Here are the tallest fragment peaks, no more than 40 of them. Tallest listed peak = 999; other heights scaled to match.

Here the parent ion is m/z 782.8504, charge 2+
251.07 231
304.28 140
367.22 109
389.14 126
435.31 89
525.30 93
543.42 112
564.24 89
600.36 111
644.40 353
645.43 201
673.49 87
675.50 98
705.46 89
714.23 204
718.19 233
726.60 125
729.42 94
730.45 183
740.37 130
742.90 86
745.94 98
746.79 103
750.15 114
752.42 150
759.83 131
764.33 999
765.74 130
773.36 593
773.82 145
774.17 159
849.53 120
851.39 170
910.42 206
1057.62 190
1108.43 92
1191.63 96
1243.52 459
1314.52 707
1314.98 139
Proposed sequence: HLAGEFAEEYNER (0.99)
Modifications: none
Theoretical neutral mass: 1563.6954 Da
Precursor error: -5.8 ppm
Backbone bonds with an ion: 5 of 12
Protein match: 26S proteasome non-ATPase regulatory subunit 2 homolog (AB1Y20_005134, A0AB34J3F8)
Taxon: Prymnesium parvum
Stretches of unproven order: H1-L2, G4-E5, E8-R13
Identified fragments: 251.07 [b_2] | 304.28 [y_2 or b_3-H2O] | 564.24 [y_4-NH3] | 726.60 [b_7] | 773.36 [prec-H2O(2+)] | 910.42 [y_7] | 1057.62 [y_8] | 1243.52 [y_10] | 1314.52 [y_11]

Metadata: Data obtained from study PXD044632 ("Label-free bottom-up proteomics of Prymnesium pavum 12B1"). The sample was sourced from Prymnesium parvum. Protease: trypsin. The fragmentation method was CID, and the measurements were made on Orbitrap Fusion. Fragment masses are of low resolution, good to about 0.5 m/z.